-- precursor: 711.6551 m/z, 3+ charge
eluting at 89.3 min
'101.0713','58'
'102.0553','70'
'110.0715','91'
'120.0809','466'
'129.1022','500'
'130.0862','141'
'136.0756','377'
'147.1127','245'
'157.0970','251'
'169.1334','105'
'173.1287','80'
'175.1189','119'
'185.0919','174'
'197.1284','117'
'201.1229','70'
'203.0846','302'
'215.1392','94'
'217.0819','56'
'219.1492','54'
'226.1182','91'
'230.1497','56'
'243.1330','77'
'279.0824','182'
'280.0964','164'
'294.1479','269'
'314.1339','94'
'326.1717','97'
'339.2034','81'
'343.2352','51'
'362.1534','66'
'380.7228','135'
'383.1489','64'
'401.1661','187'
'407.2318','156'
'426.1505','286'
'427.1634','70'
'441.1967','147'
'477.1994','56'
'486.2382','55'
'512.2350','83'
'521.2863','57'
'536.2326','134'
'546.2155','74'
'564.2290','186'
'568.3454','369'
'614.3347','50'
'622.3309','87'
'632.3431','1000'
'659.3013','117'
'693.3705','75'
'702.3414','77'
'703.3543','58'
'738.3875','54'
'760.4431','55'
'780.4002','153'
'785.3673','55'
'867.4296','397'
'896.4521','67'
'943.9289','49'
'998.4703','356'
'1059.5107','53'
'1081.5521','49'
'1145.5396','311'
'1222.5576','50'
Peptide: unknown
Observed mass: 2131.943 Da

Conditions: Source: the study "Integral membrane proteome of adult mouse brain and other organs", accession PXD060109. The origin of the sample is Mus musculus. Recorded for this sample: genotype: wild type; material: lung; extract: integral membrane fraction (carbonate-extracted); time: adult. Protease: trypsin.